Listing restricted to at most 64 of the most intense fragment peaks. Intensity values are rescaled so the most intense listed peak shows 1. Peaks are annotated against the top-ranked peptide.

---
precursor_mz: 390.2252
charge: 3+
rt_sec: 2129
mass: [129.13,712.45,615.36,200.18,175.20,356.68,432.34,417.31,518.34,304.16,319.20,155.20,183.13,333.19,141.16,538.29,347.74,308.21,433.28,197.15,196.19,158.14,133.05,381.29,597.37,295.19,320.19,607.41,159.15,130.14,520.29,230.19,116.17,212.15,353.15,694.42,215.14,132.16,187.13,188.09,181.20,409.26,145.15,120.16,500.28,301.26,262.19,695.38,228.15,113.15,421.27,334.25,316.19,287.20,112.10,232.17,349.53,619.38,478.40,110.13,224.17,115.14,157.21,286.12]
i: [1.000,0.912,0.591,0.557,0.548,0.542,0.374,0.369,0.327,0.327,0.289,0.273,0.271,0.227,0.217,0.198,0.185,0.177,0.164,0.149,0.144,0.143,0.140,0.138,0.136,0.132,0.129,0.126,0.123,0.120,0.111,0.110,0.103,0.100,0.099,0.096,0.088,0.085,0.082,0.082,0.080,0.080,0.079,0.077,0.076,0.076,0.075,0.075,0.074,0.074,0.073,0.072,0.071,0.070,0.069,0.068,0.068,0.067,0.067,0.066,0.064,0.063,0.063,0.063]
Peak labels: 157.21 (y1-H2O) | 158.14 (y1-NH3) | 175.20 (y1) | 200.18 (a2) | 228.15 (b2) | 286.12 (y2-H2O) | 287.20 (y2-NH3) | 301.26 (a3) | 304.16 (y2) | 308.21 (y5++) | 356.68 (y6++) | 417.31 (y3) | 500.28 (y4-H2O) | 518.34 (y4) | 597.37 (y5-H2O) | 615.36 (y5) | 694.42 (y6-H2O) | 712.45 (y6)
What it could be:
1) NLTKPPTIER: 99%
Mods: none; Elemental formula: C51H89N15O16; Organism: Prymnesium parvum; Observed mass: 1167.654 Da; Order taken from the database: N1-L2, T3-K4

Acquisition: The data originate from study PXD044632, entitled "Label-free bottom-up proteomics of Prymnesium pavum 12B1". The biological source of the sample is Prymnesium parvum. Recorded for this sample: strain: 12B1; material: lyophilized cell pellet; extract: tryptic peptides (urea/SDS lysate). The protease here was trypsin. Instrument and fragmentation method: Orbitrap Fusion, HCD. Fragment masses are of low resolution, good to about 0.5 m/z.